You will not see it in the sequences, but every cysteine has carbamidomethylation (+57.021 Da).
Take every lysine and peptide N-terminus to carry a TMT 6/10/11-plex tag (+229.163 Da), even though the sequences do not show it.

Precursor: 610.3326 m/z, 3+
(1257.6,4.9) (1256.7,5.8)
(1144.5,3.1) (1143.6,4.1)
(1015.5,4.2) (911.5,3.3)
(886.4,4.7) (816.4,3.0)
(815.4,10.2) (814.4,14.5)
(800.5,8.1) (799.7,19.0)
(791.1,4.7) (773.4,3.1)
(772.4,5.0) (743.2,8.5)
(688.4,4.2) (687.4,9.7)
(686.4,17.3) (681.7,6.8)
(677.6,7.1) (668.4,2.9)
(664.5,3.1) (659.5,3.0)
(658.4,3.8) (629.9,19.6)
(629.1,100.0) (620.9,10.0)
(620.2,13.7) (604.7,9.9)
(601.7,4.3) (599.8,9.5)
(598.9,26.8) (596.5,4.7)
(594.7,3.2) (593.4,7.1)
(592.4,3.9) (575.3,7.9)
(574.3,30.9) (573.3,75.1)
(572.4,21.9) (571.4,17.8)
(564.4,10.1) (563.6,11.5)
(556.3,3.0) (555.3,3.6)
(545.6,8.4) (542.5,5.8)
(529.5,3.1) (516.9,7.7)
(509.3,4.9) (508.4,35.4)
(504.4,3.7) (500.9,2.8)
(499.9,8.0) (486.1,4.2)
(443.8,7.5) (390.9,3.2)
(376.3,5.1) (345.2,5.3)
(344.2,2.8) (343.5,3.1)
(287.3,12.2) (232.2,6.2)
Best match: DLISNNEQLPMLGR
Certainty: 99%
Monoisotopic mass: 1827.9716 Da | Matched intensity: 63% | Protein's organism: Homo sapiens | Neutral mass: 1827.976 Da | Order not fixed by the main ion series: D1-I3, P10-L12, G13-R14
Fragment assignments: 232.2 -> y2, 287.3 -> y5(2+), 508.4 -> b7(2+), 529.5 -> y9(2+), 555.3 -> y5-H2O, 571.4 -> b3, 572.4 -> b8(2+), 573.3 -> y5, 574.3 -> y5 isotope, 604.7 -> parent-H2O(3+), 620.9 -> y11-H2O(2+), 629.1 -> b9(2+), 658.4 -> b4, 686.4 -> y6, 687.4 -> y6 isotope, 743.2 -> y13(2+) or b11(2+), 772.4 -> b5, 773.4 -> b5 isotope, 799.7 -> b12(2+), 814.4 -> y7, 886.4 -> b6, 1015.5 -> b7, 1143.6 -> b8, 1144.5 -> b8 isotope, 1256.7 -> b9, 1257.6 -> b9 isotope

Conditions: Species: Homo sapiens. The study characterises ABD957, a selective covalent inhibitor of ABHD17 depalmitoylases, and its effects on N-Ras and proteome-wide protein palmitoylation in NRAS-mutant acute myeloid leukemia cells. OCI-AML3 cells were treated with inhibitors (for example ABD957 or Palmostatin M) and metabolically labelled in situ with the alkyne fatty acid probe 17-ODYA. Labelled proteins were then enriched and quantified by LC-MS. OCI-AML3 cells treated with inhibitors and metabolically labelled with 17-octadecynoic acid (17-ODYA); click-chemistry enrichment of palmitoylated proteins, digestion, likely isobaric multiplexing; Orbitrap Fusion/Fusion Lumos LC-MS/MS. Experimental condition: strain: OCI-AML3; material: cells. Cleavage enzyme: trypsin. Fragmentation = CID. The fragment scans are low resolution (about ±0.5 m/z).